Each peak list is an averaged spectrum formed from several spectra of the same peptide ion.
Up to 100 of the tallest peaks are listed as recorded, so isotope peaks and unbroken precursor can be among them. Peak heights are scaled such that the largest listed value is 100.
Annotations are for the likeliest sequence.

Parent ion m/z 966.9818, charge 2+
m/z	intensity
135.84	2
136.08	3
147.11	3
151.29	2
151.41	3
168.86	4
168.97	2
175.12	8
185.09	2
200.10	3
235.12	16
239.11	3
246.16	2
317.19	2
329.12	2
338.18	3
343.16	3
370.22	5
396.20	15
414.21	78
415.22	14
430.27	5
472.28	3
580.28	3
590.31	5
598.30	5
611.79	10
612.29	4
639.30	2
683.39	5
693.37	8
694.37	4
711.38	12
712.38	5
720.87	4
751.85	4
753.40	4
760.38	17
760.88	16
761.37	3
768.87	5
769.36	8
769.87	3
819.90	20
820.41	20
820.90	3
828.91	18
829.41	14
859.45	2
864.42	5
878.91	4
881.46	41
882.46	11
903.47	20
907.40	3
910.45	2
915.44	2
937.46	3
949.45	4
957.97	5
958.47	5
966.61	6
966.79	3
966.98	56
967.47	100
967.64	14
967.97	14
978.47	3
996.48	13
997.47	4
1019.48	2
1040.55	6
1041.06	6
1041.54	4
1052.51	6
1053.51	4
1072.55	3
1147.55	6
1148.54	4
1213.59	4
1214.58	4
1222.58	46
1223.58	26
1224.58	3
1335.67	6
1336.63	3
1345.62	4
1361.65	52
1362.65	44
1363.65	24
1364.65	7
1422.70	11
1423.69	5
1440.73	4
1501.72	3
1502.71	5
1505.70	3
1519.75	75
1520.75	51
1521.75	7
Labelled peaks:
- 175.12: y1+
- 246.16: y2+
- 317.19: y3+
- 430.27: y4+
- 753.40: y7+
- 881.46: y8+
- 996.48: y9+
- 1222.58: y11+
- 611.79: y11++
- 1335.67: y12+
- 1422.70: y13+
- 1519.75: y14+
- 760.38: y14++
- 828.91: y15++
- 414.21: b3+
- 598.30: b5+
- 711.38: b6+
- 978.47: y9-H2O+
- 1502.71: y14-NH3+
- 819.90: y15-H2O++
- 396.20: b3-H2O+
- 580.28: b5-H2O+
- 693.37: b6-H2O+
- 683.39: a6+
- 957.97: p-H2O++
- 966.98: p++
- 185.09: int(PS)
- 235.12: int(HP)
- 639.30: int(PSLPEN[Deamidated])
- 136.08: imm(Y)
- 415.22: b3+ 13C
- 612.29: y11++ 13C
- 694.37: b6-H2O+ 13C
- 712.38: b6+ 13C
- 760.88: y14++ 13C
- 761.37: y14++ 13C2
- 820.41: y15-H2O++ 13C
- 820.90: y15-H2O++ 13C2
- 829.41: y15++ 13C
- 882.46: y8+ 13C
- 958.47: p-H2O++ 13C
- 967.47: p++ 13C
- 967.97: p++ 13C2
- 997.47: y9+ 13C
- 1223.58: y11+ 13C
- 1224.58: y11+ 13C2
- 1423.69: y13+ 13C
- 1520.75: y14+ 13C
- 1521.75: y14+ 13C2
Assignment: LYHPSLPEN[Deamidated]QGHEIAAR, 0.99
Modifications: deamidation on N9 | Monoisotopic mass: 1931.9490 Da | Explained intensity: 71% | From protein: Cystathionine gamma-synthase (metB, P00935) | Order taken from the database: L1-Y2, P7-E8, G11-E13

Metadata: The origin of the sample is Escherichia coli. How were the ions fragmented? By HCD.